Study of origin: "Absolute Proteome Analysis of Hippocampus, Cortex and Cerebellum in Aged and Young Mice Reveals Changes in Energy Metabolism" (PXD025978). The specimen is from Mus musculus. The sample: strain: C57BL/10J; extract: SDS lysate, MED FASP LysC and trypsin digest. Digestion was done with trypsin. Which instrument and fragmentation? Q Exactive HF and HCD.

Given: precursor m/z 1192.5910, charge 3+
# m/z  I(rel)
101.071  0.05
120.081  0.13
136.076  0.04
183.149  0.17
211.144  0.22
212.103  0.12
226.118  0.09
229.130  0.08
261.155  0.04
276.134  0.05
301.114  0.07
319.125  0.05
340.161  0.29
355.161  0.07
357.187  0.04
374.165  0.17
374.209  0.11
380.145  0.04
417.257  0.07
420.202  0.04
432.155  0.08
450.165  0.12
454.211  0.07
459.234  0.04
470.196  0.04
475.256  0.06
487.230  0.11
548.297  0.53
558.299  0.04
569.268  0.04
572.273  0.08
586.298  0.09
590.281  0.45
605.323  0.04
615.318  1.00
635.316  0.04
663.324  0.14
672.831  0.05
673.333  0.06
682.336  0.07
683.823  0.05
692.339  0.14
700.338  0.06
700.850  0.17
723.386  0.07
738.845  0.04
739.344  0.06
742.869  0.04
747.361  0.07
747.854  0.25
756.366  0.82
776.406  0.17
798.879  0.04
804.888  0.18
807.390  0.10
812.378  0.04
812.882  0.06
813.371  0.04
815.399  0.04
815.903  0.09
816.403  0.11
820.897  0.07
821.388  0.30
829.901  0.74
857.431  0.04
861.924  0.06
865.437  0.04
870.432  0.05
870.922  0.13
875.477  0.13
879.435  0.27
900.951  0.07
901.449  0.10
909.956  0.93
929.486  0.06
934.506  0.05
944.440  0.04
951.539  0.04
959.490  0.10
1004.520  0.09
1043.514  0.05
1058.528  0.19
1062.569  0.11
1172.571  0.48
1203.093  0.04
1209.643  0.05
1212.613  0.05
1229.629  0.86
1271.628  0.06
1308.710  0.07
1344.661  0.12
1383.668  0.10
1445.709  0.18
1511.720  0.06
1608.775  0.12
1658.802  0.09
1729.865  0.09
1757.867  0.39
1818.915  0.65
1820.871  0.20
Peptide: SSSGMPIRIENPNQFVPLYTDPQEVLDMRNK
Match confidence: 99%
Mass error: -1.0 ppm
Species: Mus musculus
Observed mass: 3574.751 Da
What each peak is:
imm. Q 101.07
imm. F 120.08
imm. Y 136.08
internal PI-CO 183.15
internal PI 211.14
internal NP 212.10
internal PQ 226.12
y2 261.16
internal QF 276.13
b4-H2O 301.11
b4 319.13
internal PNQ 340.16
internal PQE 355.16
internal PLY 374.21
internal YTD 380.15
y3 417.26
b5-H2O 432.16
b5 450.17
internal PLYT 475.26
internal PNQF 487.23
y4 548.30
internal PNQFV 586.30
internal PLYTD 590.28
y10(2+) 615.32
b12(2+) 635.32
y5 663.32
y11(2+) 672.83
y11(2+) 13C 673.33
internal PQEVLD 682.34
b13-NH3(2+) 683.82
b13(2+) 692.34
b14-H2O(2+) 747.36
b14-NH3(2+) 747.85
b14(2+) 756.37
y6 776.41
y13(2+) 804.89
b8 816.40
b15-H2O(2+) 820.90
b15-NH3(2+) 821.39
b15(2+) 829.90
b16-H2O(2+) 870.43
b16-NH3(2+) 870.92
y7 875.48
b16(2+) 879.44
y15-H2O(2+) 900.95
y15-NH3(2+) 901.45
y15(2+) 909.96
b9 929.49
y16(2+) 959.49
y8 1004.52
b10 1058.53
b11 1172.57
y10-NH3 1212.61
y10 1229.63
y11 1344.66
b13 1383.67
y12 1445.71
b14 1511.72
y13 1608.78
b15 1658.80
a16 1729.87
b16 1757.87
y15 1818.92